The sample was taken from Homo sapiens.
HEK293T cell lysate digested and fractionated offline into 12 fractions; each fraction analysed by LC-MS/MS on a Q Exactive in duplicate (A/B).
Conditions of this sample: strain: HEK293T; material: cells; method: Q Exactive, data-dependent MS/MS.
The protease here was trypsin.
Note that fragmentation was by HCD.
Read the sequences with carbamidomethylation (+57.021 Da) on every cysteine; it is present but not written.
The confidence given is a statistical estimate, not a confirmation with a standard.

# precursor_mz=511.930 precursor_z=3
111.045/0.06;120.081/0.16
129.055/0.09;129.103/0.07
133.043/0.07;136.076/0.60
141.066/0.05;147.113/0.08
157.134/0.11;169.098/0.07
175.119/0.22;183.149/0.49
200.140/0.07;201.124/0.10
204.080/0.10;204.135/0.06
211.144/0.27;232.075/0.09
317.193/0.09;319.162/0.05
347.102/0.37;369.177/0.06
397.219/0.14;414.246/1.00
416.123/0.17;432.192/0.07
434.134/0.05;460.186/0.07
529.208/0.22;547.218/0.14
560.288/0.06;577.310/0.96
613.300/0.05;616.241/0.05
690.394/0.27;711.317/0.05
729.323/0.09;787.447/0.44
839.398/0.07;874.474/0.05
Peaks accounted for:
y1 +R 175.119
y3 +AA 317.193
y4 +P 414.246
y5 +Y 577.310
y6 +I 690.394
y7 +P 787.447
y8 +S 874.474
b2 +CA 232.075
b3 +D 347.102
b4 +L 460.186
b5 +S 547.218
y4-NH3 397.219
y5-NH3 560.288
b5-H2O 529.208
b7-H2O 729.323
a1 133.043
a2 204.080
a4 432.192
int. PA 169.098
int. PI-CO 183.149
int. LS 201.124
int. PI 211.144
immonium Y 136.076
Call: CADLSLSPIYPAAR
Confidence: confident, 99%
Chemical formula: C67H108N18O21S; Matched intensity: 82%; Species: Homo sapiens; Neutral mass: 1532.768 Da